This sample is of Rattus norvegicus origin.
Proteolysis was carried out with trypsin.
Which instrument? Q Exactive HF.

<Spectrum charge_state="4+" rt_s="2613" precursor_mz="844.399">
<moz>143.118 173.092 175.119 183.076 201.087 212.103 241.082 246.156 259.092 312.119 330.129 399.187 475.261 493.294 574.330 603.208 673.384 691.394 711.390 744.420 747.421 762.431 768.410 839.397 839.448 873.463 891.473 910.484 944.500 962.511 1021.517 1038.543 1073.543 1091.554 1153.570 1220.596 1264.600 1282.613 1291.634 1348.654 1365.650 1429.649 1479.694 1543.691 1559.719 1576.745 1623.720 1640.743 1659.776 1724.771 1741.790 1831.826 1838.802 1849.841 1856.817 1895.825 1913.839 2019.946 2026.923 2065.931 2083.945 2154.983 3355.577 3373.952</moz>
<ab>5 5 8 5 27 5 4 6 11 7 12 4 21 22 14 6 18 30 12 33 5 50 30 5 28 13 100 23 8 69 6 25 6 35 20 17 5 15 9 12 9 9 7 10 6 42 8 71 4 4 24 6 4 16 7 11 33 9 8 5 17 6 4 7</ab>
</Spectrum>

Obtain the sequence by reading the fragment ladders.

A neutral mass of 3373.567 Da follows from the precursor at m/z 844.399 with charge 4+.

Stepping through the y ions from the C-terminus, beginning from water plus a proton (19.018):
y1 175.119: +156.101 = R
y2 246.156: +71.037 = A
y4 475.261: +229.105 = possibly Q + T
y5 574.330: +99.069 = V
y6 711.390: +137.060 = H
y7 768.410: +57.020 = G
y8 839.448: +71.038 = A
y9 910.484: +71.036 = A
y10 1038.543: +128.059 = Q
y11 1153.570: +115.027 = D
y12 1282.613: +129.043 = E
y13 1429.649: +147.036 = M(+15.99)
y14 1543.691: +114.042 = N
y15 1640.743: +97.052 = P
y16 1741.790: +101.047 = T
y17 1856.817: +115.027 = D
y18 1913.839: +57.022 = G
y19 2026.923: +113.084 = L/I
y20 2083.945: +57.022 = G
y21 2154.983: +71.038 = A
Step from the final y ion to the whole peptide (MH+): 1219.59 = an open gap

Take a proton (1.007) as the start and read the b series from the N-terminus:
b2 493.294: +492.287 = possibly G + M, or S + T, after taking off the terminal +304.21
b4 691.394: +198.100 = possibly P + T
b5 762.431: +71.037 = A
b6 891.473: +129.042 = E
b7 962.511: +71.038 = A
b8 1091.554: +129.043 = E
b9 1220.596: +129.042 = E
b10 1291.634: +71.038 = A
b11 1348.654: +57.020 = G

Together the steps give [492.287][198.100]AEAEEAGLGDTPNM[Oxidation]EDQAAGHV[229.105]AR, with each open stretch written as its mass. Leu and Ile weigh the same, so both are written L.

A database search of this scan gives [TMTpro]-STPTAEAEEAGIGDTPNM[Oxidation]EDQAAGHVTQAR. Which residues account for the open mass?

492.287 Da is [TMTpro]-ST, whose residues add up to 492.287.
198.100 Da is PT, whose residues add up to 198.100.
229.105 Da is TQ, whose residues add up to 229.106.
Calculated mass 3373.565 Da; observed 3373.567 Da.

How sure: 99%
Explained peaks: {"y(1)": 175.119, "y(2)": 246.156, "y(4)": 475.261, "y(5)": 574.330, "y(6)": 711.390, "y(7)": 768.410, "y(8)": 839.448, "y(9)": 910.484, "y(10)": 1038.543, "y(11)": 1153.570, "y(12)": 1282.613, "y(13)": 1429.649, "y(14)": 1543.691, "y(15)": 1640.743, "y(16)": 1741.790, "y(17)": 1856.817, "y(18)": 1913.839, "y(19)": 2026.923, "y(20)": 2083.945, "y(21)": 2154.983, "b(2)": 493.294, "b(4)": 691.394, "b(5)": 762.431, "b(6)": 891.473, "b(7)": 962.511, "b(8)": 1091.554, "b(9)": 1220.596, "b(10)": 1291.634, "b(11)": 1348.654, "y(10)-NH3": 1021.517, "y(12)-H2O": 1264.600, "y(13)-CH4SO": 1365.650, "y(14)-CH4SO": 1479.694, "y(15)-CH4SO": 1576.745, "y(15)-NH3": 1623.720, "y(16)-NH3": 1724.771, "y(17)-H2O": 1838.802, "y(18)-CH4SO": 1849.841, "y(18)-H2O": 1895.825, "y(20)-CH4SO": 2019.946, "y(20)-H2O": 2065.931, "b(4)-H2O": 673.384, "b(5)-H2O": 744.420, "b(6)-H2O": 873.463, "b(7)-H2O": 944.500, "b(8)-H2O": 1073.543, "internal TA": 173.092, "internal AE-H2O": 183.076, "internal AE": 201.087, "internal PN": 212.103, "internal EE-H2O": 241.082, "internal EE": 259.092, "internal EAE-H2O": 312.119, "internal EAE": 330.129, "internal PTAE": 399.187, "internal PNM[Oxidation]ED": 603.208}